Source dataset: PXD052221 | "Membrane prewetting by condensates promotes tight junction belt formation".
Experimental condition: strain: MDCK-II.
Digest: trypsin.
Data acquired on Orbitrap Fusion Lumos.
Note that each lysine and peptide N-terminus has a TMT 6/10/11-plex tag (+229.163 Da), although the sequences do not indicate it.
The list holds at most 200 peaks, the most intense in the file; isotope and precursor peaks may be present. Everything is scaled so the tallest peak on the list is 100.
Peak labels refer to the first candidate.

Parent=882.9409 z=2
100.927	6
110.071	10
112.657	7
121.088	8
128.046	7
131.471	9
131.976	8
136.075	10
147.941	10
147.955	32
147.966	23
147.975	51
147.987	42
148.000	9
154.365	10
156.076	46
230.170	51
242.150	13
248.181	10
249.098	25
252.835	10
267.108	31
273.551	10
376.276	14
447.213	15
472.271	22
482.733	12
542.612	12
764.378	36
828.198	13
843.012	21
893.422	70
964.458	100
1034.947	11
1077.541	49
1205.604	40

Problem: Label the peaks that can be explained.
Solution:
156.076 y1 +H
472.271 b3 +AGN
764.378 b5 +YE
893.422 b6 +E
964.458 b7 +A
1077.541 b8 +L
1205.604 b9 +Q
267.108 y2-NH3
242.150 int(LQ)
110.071 imm. H
136.075 imm. Y
230.170 intact tag

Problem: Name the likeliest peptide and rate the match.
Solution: AGNYEEALQLYQH
Reliability: almost certain, 99%

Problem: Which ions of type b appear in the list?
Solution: b3, b5, b6, b7, b8 and b9.

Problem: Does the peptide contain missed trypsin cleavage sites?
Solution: None were missed.